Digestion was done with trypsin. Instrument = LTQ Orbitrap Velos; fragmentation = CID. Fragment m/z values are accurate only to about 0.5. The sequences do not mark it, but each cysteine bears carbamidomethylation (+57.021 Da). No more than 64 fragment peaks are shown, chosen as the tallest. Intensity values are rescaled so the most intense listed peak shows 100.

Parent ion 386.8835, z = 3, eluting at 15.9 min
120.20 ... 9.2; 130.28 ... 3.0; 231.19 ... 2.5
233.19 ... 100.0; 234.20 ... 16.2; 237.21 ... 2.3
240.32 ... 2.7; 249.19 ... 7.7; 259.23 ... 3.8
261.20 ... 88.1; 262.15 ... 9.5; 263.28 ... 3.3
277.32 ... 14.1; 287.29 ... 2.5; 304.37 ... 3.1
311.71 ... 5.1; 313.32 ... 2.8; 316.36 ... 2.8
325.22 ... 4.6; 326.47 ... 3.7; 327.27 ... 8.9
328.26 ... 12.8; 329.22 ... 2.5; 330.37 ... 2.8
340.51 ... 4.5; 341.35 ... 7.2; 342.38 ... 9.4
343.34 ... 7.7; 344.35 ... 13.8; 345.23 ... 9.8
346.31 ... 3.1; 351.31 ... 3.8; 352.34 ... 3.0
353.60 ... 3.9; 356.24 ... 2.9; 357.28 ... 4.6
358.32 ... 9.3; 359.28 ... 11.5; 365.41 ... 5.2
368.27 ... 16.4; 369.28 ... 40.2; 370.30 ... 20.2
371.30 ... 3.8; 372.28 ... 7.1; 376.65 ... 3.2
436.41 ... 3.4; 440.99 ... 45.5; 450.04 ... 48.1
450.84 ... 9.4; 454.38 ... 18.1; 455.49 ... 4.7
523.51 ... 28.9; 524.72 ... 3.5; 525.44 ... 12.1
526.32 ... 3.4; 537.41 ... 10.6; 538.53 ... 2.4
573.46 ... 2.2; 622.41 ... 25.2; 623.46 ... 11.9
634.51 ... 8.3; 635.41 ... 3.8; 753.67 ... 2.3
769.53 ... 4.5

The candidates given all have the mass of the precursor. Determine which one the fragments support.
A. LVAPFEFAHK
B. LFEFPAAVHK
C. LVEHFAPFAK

B, sequence LFEFPAAVHK.

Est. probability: 99%
What each peak is: 120.20 imm F, 233.19 a2, 261.20 b2, 344.35 b6-H2O++, 372.28 b3-H2O, 440.99 y8-H2O++, 450.04 y8++, 454.38 y4, 455.49 y4 13C, 523.51 y9++, 525.44 y5, 526.32 y5 13C, 537.41 b4, 538.53 b4 13C, 622.41 y6, 623.46 y6 13C, 634.51 b5, 635.41 b5 13C, 769.53 y7